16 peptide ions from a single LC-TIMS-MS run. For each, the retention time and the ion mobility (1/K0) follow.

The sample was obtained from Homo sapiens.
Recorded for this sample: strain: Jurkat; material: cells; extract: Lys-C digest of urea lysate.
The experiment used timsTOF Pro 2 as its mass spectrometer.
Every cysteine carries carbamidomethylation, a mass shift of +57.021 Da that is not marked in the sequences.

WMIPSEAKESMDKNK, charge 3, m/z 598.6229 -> 1/K0 0.858, RT 26.8 min
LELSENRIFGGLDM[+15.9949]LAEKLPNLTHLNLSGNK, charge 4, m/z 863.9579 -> 1/K0 1.059, RT 48.3 min
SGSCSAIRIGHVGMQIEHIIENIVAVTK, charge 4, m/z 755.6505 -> 1/K0 0.933, RT 49.9 min
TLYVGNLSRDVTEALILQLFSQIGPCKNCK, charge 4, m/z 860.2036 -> 1/K0 0.997, RT 54.7 min
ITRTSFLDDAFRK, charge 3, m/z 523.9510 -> 1/K0 0.818, RT 29.4 min
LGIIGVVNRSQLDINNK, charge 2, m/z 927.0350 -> 1/K0 1.160, RT 34.2 min
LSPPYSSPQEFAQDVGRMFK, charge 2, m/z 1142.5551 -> 1/K0 1.231, RT 44.1 min
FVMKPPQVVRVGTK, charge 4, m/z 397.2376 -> 1/K0 0.752, RT 28.0 min
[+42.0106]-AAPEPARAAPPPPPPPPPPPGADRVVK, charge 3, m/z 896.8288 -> 1/K0 1.007, RT 28.3 min
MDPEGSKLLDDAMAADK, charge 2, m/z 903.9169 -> 1/K0 1.098, RT 33.4 min
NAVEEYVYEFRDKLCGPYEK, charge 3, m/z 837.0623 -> 1/K0 0.975, RT 41.0 min
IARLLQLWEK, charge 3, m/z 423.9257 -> 1/K0 0.711, RT 36.5 min
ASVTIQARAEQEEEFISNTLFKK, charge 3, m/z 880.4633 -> 1/K0 1.062, RT 41.8 min
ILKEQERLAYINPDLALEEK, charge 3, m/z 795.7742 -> 1/K0 0.956, RT 33.5 min
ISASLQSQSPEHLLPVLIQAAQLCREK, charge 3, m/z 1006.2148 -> 1/K0 1.218, RT 43.3 min
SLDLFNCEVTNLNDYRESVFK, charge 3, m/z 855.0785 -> 1/K0 0.991, RT 44.3 min